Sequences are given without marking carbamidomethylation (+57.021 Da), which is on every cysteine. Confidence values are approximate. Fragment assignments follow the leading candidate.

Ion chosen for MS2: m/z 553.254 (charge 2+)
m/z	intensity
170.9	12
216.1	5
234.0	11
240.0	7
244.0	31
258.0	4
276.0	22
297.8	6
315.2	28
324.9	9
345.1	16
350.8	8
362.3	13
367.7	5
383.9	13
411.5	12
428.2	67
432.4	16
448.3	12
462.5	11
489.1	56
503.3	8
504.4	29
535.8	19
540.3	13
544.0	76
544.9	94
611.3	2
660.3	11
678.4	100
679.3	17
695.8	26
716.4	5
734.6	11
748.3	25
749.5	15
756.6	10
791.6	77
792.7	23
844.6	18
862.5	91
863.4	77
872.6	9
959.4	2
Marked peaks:
ion	m/z
y4	462.5
y6	678.4
y7	791.6
y8	862.5
b2	244.0
b3	315.2
b4	428.2
b9	959.4
y6-H2O	660.3
b5-NH3	540.3
a2	216.1
prec-H2O^2	544.0
y6+i	679.3
y7+i	792.7
Rank 1: NEALESDAEK (0.99)
Monoisotopic mass: 1104.4935 Da; Stretches of unproven order: N1-E2, E5-S6, D7-E9

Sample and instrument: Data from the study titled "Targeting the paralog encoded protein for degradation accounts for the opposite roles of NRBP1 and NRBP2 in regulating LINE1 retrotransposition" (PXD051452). Species: Homo sapiens. Recorded for this sample: strain: MCF-7; material: cells; extract: immunoprecipitate, in-gel trypsin digest. The peptides come from proteins digested with trypsin. Fragments were measured at unit resolution, so match them within 0.5 m/z.